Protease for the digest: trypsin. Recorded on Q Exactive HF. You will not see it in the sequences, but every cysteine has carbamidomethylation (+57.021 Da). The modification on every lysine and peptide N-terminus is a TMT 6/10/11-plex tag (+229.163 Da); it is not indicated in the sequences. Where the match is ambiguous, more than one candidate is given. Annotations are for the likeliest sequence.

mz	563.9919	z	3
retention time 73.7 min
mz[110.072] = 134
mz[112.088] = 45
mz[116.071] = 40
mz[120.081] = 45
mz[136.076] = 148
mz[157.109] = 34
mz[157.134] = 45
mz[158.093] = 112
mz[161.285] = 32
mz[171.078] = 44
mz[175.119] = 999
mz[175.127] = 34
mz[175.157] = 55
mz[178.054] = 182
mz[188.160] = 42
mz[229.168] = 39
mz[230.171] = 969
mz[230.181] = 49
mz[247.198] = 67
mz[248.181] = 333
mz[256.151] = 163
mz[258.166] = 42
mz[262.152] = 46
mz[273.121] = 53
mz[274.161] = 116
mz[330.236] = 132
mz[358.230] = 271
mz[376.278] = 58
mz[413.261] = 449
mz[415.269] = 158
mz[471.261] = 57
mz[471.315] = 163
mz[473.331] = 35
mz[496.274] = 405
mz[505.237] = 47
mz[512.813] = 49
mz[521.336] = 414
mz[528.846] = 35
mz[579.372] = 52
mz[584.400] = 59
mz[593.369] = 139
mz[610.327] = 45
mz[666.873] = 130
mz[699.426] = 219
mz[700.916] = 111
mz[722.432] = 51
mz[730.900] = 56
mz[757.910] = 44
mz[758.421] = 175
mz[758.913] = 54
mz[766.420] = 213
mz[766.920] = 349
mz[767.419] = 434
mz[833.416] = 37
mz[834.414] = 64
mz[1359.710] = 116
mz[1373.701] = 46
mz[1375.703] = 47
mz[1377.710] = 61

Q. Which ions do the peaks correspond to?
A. 175.119 = y1 +R | 505.237 = y4 +TND | 496.274 = y6++ +KE | 610.327 = y8++ +ID | 666.873 = y9++ +L | 358.230 = b1 +Q | 471.315 = b2 +L | 584.400 = b3 +I | 699.426 = b4 +D | 528.846 = b5++ +K | 593.369 = b6++ +E | 700.916 = b8++ +TN | 758.421 = b9++ +D | 157.109 = y1-H2O | 158.093 = y1-NH3 | 273.121 = y2-NH3 | 330.236 = a1 | 112.088 = imm(R-NH3) | 230.171 = tag ion

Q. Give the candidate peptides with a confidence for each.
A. QLIDKETNDR - confident, 99%

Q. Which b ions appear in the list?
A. b1, b2, b3, b4, b5, b6, b8 and b9.